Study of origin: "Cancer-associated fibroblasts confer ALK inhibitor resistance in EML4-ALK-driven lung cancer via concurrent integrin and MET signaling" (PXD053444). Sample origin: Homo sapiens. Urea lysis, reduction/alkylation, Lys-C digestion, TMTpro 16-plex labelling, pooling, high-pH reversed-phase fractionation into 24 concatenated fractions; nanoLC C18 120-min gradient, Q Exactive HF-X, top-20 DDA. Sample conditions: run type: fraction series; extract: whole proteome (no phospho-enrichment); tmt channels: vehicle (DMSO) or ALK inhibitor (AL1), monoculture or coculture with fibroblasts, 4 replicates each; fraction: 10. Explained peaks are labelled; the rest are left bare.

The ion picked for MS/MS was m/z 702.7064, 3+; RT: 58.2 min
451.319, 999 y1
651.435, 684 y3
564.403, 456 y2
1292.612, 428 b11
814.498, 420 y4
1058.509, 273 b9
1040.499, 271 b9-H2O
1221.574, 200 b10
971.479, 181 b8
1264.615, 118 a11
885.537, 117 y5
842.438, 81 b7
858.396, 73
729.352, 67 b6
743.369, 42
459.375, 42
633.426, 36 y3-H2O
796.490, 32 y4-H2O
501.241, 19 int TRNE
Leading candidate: IDTRNELESYAYSLK[TMTpro] - 0.99
Elemental formula: C87[13C]7H149N21[15N]2O31
Calculated mass: 2105.0965 Da
Precursor error: +0.4 ppm
Bond coverage: 9 of 14
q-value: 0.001
Source protein: Endoplasmic reticulum chaperone BiP (HSPA5, P11021)
Species: Homo sapiens
Precursor neutral mass: 2105.097 Da
Order taken from the database: I1-E6